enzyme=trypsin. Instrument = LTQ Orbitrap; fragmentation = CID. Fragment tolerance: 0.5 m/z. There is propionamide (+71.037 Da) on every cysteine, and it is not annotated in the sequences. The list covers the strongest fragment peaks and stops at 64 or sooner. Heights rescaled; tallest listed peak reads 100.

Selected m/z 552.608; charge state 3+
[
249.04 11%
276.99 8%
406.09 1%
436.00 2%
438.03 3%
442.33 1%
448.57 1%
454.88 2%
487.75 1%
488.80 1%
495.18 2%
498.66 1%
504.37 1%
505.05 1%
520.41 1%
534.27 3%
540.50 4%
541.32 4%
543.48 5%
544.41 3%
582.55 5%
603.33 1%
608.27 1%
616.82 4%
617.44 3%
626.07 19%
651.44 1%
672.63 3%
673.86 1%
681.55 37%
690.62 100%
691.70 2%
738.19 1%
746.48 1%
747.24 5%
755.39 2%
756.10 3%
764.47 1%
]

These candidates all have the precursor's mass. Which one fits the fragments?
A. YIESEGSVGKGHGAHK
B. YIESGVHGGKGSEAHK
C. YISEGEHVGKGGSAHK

Which one? B, YIESGVHGGKGSEAHK. b and y ions matched: 9 for A, 12 for B and 9 for C.

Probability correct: 99%
Labelled peaks: 249.04 [a2]; 276.99 [b2]; 534.27 [b11-18^2]; 543.48 [b11^2]; 582.55 [y12^2]; 616.82 [y13-18^2]; 626.07 [y13^2]; 681.55 [y14-18^2]; 690.62 [y14^2]